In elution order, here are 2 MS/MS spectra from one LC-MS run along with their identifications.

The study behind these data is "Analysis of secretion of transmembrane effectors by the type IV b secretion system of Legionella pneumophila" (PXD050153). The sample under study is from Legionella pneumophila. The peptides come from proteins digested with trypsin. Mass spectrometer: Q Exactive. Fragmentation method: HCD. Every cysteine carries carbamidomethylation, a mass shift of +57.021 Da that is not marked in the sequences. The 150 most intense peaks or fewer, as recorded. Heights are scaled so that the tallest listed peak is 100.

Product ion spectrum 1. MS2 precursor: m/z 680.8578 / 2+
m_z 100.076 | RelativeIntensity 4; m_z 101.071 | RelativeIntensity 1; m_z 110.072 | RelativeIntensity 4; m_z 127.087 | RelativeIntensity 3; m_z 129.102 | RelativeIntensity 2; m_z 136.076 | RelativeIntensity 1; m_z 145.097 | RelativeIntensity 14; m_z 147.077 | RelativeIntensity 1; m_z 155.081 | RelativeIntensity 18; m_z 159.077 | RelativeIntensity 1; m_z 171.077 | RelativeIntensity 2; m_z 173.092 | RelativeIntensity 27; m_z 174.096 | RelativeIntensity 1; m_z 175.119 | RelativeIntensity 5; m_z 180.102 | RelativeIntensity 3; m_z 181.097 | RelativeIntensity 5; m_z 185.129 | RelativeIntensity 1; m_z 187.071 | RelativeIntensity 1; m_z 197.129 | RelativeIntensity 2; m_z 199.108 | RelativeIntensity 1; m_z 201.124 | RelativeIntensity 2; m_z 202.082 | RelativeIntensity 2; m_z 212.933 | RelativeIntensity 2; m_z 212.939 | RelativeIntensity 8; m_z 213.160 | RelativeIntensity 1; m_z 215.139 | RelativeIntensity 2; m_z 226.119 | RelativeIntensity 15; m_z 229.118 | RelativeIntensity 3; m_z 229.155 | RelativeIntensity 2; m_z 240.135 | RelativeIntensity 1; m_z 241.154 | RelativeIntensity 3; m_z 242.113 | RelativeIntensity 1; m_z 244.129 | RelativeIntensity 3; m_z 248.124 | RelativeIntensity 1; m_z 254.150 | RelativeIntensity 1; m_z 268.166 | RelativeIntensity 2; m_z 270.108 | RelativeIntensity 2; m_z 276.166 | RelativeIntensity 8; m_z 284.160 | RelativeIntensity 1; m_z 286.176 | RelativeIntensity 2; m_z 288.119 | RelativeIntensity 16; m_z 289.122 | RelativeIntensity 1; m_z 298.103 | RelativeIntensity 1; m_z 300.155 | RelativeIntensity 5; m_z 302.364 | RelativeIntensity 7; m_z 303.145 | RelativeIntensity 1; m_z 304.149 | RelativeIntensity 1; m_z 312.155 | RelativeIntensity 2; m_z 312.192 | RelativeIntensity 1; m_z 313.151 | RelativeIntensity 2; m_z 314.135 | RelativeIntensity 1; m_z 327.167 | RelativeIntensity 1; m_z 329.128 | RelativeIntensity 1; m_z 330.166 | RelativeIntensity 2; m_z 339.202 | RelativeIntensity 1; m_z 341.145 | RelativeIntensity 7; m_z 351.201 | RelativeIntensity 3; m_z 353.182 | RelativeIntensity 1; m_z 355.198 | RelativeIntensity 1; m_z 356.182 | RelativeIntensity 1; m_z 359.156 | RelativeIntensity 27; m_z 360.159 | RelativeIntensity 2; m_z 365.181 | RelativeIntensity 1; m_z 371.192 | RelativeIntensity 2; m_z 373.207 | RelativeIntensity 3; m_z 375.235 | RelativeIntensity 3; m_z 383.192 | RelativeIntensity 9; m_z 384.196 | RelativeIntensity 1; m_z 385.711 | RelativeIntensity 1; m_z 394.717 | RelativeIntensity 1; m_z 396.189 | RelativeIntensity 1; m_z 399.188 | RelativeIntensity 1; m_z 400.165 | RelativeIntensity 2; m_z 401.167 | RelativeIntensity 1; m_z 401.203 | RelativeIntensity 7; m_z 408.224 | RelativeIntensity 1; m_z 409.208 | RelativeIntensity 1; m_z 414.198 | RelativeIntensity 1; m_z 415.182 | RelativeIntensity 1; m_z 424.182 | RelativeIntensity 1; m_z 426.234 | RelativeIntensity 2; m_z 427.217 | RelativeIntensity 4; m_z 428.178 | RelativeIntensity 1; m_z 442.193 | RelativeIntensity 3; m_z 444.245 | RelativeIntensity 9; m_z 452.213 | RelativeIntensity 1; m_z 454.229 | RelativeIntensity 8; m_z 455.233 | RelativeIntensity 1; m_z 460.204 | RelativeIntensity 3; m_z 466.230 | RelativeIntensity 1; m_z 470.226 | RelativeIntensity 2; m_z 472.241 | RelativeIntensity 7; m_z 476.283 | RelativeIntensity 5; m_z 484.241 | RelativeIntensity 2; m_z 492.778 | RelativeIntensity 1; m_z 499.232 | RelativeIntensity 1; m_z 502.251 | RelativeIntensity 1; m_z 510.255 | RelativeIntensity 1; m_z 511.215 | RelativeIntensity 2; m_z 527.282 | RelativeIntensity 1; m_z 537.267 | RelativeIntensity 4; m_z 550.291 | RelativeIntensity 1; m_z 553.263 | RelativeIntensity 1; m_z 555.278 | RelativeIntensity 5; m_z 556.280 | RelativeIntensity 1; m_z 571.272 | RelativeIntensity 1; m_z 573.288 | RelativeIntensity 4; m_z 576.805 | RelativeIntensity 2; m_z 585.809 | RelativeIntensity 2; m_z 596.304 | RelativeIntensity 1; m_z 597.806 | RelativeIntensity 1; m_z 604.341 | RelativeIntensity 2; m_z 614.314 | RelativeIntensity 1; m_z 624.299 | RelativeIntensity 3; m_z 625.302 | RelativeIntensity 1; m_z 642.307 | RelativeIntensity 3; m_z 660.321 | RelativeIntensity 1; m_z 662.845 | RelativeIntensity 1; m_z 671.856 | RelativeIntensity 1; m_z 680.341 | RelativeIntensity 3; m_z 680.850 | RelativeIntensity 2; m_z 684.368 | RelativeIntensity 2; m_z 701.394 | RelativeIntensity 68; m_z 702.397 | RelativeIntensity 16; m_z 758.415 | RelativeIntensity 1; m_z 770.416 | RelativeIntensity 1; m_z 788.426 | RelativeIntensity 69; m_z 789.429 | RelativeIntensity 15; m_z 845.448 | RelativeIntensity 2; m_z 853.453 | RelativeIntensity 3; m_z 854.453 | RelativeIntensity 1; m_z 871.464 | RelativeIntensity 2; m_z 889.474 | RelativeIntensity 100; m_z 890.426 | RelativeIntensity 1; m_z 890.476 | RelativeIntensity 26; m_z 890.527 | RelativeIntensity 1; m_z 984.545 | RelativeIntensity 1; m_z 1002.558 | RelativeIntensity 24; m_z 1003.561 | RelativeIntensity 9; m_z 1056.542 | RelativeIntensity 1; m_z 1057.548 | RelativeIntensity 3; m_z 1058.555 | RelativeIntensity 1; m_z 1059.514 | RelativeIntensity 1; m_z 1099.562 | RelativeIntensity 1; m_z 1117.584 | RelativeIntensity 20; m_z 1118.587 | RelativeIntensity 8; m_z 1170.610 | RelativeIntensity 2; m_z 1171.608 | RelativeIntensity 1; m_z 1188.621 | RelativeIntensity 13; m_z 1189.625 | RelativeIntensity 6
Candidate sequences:
1. ATADLTSPQTVTR (prob. 99%)
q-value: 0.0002
Peaks accounted for: imm Q at 101.071; a2 at 145.097; b2-H2O at 155.081; AD-CO internal at 159.077; b2 at 173.092; b2 M+1 at 174.096; y1 at 175.119; AD internal at 187.071; LT-H2O internal at 197.129; TV internal at 201.124; LT internal at 215.139; b3-H2O at 226.119; DL internal at 229.118; b3 at 244.129; TAD-H2O internal at 270.108; y2 at 276.166; TAD internal at 288.119; TAD internal M+1 at 289.122; ADL internal at 300.155; DLT-H2O internal at 312.155; SPQ internal at 313.151; PQT internal at 327.167; DLT internal at 330.166; b4-H2O at 341.145; y6++ at 351.201; b4 at 359.156; b4 M+1 at 360.159; y3 at 375.235; y7-H2O++ at 385.711; y7++ at 394.717; TADL internal at 401.203; TSPQ internal at 414.198; PQTV internal at 426.234; a5 at 444.245; b5-H2O at 454.229; b5-H2O M+1 at 455.233; b5 at 472.241; y4 at 476.283; y9-H2O++ at 492.778; PQTVT internal at 527.282; y10-H2O++ at 550.291; b6-H2O at 555.278; b6-H2O M+1 at 556.280; b6 at 573.288; y11-H2O++ at 585.809; y5 at 604.341; b7-H2O at 642.307; b7 at 660.321; prec-H2O++ at 671.856; y6-NH3 at 684.368; y6 at 701.394; y6 M+1 at 702.397; y7-H2O at 770.416; y7 at 788.426; y7 M+1 at 789.429; y8-H2O at 871.464; y8 at 889.474; y8 M+1 at 890.476; y9-H2O at 984.545; y9 at 1002.558; y9 M+1 at 1003.561; y10 at 1117.584; y10 M+1 at 1118.587; y11-H2O at 1170.610; y11-H2O M+1 at 1171.608; y11 at 1188.621; y11 M+1 at 1189.625

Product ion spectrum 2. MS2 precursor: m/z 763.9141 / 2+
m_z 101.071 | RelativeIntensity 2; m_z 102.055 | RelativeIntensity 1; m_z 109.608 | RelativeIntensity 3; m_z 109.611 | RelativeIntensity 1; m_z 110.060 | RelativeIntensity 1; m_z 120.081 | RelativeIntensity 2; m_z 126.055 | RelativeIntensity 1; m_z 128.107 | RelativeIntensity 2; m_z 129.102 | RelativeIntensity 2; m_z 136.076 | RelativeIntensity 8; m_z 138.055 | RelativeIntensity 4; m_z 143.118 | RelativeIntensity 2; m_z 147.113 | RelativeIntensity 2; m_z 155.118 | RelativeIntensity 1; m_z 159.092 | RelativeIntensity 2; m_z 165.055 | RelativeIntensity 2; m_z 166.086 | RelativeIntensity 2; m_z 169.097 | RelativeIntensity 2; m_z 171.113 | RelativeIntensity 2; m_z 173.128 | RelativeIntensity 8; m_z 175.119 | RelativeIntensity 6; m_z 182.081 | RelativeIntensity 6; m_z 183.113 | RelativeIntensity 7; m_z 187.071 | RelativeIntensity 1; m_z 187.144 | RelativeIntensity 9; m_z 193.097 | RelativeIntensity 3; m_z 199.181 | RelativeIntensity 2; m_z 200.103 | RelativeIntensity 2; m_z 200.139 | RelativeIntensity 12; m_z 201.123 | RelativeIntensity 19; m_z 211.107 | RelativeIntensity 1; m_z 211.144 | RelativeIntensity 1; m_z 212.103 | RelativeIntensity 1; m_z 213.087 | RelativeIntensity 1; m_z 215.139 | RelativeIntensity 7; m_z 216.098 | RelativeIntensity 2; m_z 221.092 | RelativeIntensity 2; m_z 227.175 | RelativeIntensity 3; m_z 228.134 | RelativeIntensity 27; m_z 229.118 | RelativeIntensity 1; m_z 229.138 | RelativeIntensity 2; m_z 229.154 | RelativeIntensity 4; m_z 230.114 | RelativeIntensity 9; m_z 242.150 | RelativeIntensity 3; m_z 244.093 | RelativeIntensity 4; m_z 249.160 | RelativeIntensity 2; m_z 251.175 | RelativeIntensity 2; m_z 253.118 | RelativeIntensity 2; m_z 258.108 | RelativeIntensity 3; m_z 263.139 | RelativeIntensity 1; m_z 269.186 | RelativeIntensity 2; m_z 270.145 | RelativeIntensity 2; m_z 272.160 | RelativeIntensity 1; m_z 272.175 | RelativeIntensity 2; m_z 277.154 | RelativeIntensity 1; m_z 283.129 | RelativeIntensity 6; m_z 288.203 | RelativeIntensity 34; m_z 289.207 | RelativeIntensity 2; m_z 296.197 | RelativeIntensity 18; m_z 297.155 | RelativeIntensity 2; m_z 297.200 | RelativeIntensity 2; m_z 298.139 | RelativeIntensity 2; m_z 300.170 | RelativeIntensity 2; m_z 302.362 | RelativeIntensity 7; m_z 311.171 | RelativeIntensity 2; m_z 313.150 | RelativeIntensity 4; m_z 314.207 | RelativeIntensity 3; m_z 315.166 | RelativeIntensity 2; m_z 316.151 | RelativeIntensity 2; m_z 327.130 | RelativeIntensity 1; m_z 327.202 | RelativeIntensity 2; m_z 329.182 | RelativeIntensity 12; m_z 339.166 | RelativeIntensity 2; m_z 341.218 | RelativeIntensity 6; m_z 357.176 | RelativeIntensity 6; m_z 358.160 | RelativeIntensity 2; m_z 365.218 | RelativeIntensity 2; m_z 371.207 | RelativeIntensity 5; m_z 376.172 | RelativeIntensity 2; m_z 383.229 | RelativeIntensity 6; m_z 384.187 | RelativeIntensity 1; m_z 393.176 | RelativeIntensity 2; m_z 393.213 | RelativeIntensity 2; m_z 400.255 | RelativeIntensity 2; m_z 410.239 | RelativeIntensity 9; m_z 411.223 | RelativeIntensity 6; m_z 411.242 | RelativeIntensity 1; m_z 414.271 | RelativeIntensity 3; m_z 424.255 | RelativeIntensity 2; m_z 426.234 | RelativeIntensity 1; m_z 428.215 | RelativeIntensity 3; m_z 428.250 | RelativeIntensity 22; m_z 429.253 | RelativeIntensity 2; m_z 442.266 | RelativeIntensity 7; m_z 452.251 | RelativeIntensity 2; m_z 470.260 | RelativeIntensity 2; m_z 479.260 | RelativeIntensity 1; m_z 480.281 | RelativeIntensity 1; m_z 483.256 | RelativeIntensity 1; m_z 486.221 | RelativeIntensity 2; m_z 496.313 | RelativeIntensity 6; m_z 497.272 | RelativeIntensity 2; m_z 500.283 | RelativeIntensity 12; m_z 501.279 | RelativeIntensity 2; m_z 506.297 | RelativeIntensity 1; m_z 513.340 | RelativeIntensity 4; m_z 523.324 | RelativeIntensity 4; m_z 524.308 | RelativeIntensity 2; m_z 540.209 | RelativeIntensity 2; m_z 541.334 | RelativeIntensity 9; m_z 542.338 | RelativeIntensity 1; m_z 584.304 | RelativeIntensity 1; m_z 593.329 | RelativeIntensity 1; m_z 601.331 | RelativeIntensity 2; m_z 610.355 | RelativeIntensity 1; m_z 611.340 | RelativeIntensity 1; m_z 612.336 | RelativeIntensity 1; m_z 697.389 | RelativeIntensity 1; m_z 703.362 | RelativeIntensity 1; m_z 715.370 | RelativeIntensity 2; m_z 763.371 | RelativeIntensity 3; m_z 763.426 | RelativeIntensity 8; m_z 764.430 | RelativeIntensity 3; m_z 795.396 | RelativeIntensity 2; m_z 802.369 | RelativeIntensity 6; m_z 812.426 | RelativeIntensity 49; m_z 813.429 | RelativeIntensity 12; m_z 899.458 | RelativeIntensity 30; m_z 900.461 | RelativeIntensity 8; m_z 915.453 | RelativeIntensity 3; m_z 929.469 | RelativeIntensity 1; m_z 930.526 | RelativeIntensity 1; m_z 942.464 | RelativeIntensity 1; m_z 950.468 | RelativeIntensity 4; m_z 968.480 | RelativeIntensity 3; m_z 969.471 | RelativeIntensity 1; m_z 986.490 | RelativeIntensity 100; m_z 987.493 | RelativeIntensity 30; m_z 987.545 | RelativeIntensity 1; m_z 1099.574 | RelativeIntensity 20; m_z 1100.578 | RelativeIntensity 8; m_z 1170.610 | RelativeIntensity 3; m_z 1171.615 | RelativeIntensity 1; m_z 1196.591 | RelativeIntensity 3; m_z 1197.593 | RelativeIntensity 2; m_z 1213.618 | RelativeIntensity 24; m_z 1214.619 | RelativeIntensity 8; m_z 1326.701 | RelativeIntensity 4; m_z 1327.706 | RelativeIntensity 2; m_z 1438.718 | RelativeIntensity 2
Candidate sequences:
1. VTINISSPNTPDLR (prob. 99%)
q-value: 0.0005 | From protein: Dihydroorotate dehydrogenase (quinone) (pyrD, Q5ZUH7) | Position in protein: 163-176 | Species: Legionella pneumophila
Peaks accounted for: a2 at 173.128; y1 at 175.119; b2-H2O at 183.113; TI-CO internal at 187.144; IN-CO internal at 200.139; b2 at 201.123; PN internal at 212.103; PD internal at 213.087; TI internal at 215.139; NT internal at 216.098; IN internal at 228.134; DL internal at 229.118; IN internal M+1 at 229.138; y2 at 288.203; y2 M+1 at 289.207; b3-H2O at 296.197; NIS-H2O internal at 297.155; b3-H2O M+1 at 297.200; TIN-H2O internal at 311.171; PNT internal at 313.150; b3 at 314.207; NIS internal at 315.166; TIN internal at 329.182; INI internal at 341.218; a4 at 400.255; b4-H2O at 410.239; b4-NH3 at 411.223; b4-H2O M+1 at 411.242; b4 at 428.250; b4 M+1 at 429.253; TINI internal at 442.266; y4-NH3 at 483.256; y4 at 500.283; a5 at 513.340; b5-H2O at 523.324; b5-NH3 at 524.308; b5 at 541.334; b5 M+1 at 542.338; y5-NH3 at 584.304; y5 at 601.331; b6-H2O at 610.355; b6-NH3 at 611.340; b7-H2O at 697.389; y6 at 715.370; y7-NH3 at 795.396; y7 at 812.426; y7 M+1 at 813.429; y8 at 899.458; y8 M+1 at 900.461; y9-H2O at 968.480; y9-NH3 at 969.471; y9 at 986.490; y9 M+1 at 987.493; y10 at 1099.574; y10 M+1 at 1100.578; y11-NH3 at 1196.591; y11-NH3 M+1 at 1197.593; y11 at 1213.618; y11 M+1 at 1214.619; y12 at 1326.701; y12 M+1 at 1327.706